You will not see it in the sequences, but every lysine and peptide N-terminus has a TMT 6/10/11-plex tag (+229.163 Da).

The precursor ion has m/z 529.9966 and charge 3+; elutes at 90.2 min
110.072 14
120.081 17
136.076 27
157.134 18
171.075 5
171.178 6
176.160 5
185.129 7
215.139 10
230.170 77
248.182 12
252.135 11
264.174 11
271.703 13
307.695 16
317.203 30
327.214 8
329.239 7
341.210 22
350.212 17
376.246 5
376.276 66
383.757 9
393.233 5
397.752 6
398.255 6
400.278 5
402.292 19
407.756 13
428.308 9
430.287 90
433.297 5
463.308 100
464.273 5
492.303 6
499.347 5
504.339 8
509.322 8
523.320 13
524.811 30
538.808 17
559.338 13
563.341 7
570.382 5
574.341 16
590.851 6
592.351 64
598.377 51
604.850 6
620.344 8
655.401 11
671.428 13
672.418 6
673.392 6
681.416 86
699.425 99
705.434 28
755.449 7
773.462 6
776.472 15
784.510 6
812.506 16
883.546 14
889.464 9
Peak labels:
y1 376.28
y2 463.31
y3 592.35
y4 705.43
y5 776.47
b1 317.20
b2 430.29
b4 598.38
b5 699.43
b6 812.51
b7 883.55
y3-H2O 574.34
b5-H2O 681.42
a2 402.29
a3 499.35
a4 570.38
a5 671.43
a6 784.51
int(LA-CO) 157.13
int(LA) 185.13
int(TL) 215.14
intact tag 230.17
Putative peptide: SIPATLALESK [very strong, 99%]
Formula: C66[13C]8H128N14[15N]2O21
Intensity explained: 66%
Bonds covered: 9 of 10
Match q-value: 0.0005
Stretches of unproven order: P3-A4

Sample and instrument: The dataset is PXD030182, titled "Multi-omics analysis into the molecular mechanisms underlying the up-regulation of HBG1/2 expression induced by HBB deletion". Origin (species): Homo sapiens. Conditions of this sample: strain: HUDEP2; material: cells; mixed conditions: wild type and HBB knockout. Protein cleavage by trypsin. The measurements used LTQ Orbitrap as the mass spectrometer and HCD for fragmentation.